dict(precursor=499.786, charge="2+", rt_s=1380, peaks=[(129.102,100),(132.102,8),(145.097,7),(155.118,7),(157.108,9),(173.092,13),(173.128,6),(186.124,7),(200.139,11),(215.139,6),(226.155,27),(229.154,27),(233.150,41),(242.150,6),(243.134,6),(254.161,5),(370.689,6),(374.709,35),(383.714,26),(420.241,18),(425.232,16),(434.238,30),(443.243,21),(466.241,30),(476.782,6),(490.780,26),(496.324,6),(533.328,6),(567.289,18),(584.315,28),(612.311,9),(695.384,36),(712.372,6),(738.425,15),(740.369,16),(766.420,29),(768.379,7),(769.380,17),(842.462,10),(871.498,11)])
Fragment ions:
- y1, 132.102
- y2, 233.150
- y5, 533.328
- y8, 842.462
- b2, 254.161
- b4, 466.241
- b5, 567.289
- b6, 695.384
- b7, 766.420
- b7++, 383.714
- b8++, 434.238
- y2-H2O, 215.139
- b7-H2O++, 374.709
- b8-H2O++, 425.232
- a7, 738.425
- precursor-H2O++, 490.780
- int AT-CO, 145.097
- int AT, 173.092
- int KA, 200.139
Call: RPPDTKATL (prob. 99%)
Modified residues: none
Share of listed intensity explained: 52%
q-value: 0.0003
Protein: Rho guanine nucleotide exchange factor TIAM2 (TIAM2, Q8IVF5)

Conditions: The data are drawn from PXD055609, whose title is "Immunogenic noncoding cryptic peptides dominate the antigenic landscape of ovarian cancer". Species sampled: Homo sapiens. The sample: clinical group: metastatic ovarian cancer; extract: HLA class I immunopeptidome. No digest: the peptides were measured without adding a protease. For these measurements the instrument was Orbitrap Eclipse and fragmentation was done by HCD.